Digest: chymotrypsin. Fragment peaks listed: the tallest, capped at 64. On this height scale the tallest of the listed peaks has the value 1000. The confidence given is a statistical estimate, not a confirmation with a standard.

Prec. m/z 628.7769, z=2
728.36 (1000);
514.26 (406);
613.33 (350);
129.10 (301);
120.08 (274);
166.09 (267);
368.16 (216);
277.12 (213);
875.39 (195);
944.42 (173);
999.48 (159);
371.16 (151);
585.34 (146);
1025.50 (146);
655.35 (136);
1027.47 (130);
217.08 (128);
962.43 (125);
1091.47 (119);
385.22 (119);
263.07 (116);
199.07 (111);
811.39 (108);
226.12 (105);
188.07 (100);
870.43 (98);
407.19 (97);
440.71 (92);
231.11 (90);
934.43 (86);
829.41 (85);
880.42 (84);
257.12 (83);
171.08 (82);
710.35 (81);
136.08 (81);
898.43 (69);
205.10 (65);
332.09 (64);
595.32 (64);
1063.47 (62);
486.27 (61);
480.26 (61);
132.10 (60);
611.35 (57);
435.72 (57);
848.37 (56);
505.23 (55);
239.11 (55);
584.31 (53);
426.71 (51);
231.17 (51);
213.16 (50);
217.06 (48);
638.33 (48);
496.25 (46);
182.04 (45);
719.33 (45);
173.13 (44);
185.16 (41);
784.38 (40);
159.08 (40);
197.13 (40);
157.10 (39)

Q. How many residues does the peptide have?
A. 10 amino acid residues.

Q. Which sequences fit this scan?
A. RVEEVDM(+15.99)SEF
Match confidence: firm
Next best: nothing close

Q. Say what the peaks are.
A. F immonium (120.08) | y1 (166.09) | internal SE-H2O (199.07) | internal SE (217.08) | internal DM(+15.99) (263.07) | y2-H2O (277.12) | b3 (385.22) | a4 (486.27) | b4-H2O (496.25) | b4 (514.26) | a5 (585.34) | b5-H2O (595.32) | b5 (613.33) | b6-H2O (710.35) | b6 (728.36) | b7-CH4SO (811.39) | b7 (875.39) | b8-CH4SO (898.43) | a8 (934.43) | b8-H2O (944.42) | b8 (962.43) | b9-CH4SO (1027.47) | a9 (1063.47) | b9 (1091.47)

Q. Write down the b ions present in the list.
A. b3, b4, b5, b6, b7, b8 and b9.

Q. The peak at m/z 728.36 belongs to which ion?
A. The peak at m/z 728.36 comes from b6, that is, the first 6 residues (RVEEVD), charge 1+.

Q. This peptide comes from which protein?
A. Uncharacterized protein ZK1307.1 (ZK1307.1, Q09359), residues 255 to 264 (not unique: other genes encoding it, 1).